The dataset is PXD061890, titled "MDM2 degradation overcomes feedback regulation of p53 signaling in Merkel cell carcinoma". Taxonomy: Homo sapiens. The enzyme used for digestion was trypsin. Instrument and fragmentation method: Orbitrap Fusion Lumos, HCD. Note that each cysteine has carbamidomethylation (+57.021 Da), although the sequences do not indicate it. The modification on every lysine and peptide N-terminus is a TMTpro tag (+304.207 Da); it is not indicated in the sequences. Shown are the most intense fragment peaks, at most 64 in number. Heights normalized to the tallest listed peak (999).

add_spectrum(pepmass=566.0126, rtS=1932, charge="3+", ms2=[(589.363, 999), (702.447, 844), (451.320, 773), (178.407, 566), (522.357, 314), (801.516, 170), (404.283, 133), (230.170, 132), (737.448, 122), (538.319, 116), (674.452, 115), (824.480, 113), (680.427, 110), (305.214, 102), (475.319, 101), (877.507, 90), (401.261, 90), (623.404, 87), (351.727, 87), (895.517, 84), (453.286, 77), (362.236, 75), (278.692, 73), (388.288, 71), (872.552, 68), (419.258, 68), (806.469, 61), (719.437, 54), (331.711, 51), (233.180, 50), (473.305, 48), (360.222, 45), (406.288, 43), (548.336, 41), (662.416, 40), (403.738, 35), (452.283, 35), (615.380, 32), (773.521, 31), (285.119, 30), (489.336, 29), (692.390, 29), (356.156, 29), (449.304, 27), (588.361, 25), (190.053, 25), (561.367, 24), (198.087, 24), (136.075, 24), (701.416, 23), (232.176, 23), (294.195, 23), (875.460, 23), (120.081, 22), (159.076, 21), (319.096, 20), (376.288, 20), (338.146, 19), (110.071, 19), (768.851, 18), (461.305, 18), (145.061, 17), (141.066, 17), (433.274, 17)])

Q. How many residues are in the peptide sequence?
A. The peptide has 12 residues.

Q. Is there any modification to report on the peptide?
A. No modification to report.

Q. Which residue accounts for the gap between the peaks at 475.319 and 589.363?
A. The gap comes to 114.044. The residue that fits is asparagine (N), residue mass 114.043.

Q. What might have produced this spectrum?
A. GLNLVASGGTAK
Chance of being right: 99%

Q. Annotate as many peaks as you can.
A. {"internal AS-H2O": 141.07, "internal SG": 145.06, "internal AS": 159.08, "whole tag": 305.21, "y(4)-H2O++": 331.71, "y(5)-H2O++": 360.22, "b(1)+": 362.24, "y(6)-H2O++": 403.74, "y(1)+": 451.32, "b(2)+": 475.32, "y(2)+": 522.36, "a(3)+": 561.37, "b(3)+": 589.36, "y(3)+": 623.40, "y(4)-H2O+": 662.42, "a(4)+": 674.45, "y(4)+": 680.43, "b(4)+": 702.45, "y(5)-H2O+": 719.44, "y(5)+": 737.45, "a(5)+": 773.52, "b(5)+": 801.52, "y(6)-H2O+": 806.47, "y(6)+": 824.48, "b(6)+": 872.55, "y(7)-H2O+": 877.51, "y(7)+": 895.52}

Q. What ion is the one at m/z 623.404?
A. mz=623.404; ion=y(3)+; description=the last 3 residues (TAK), charge 1+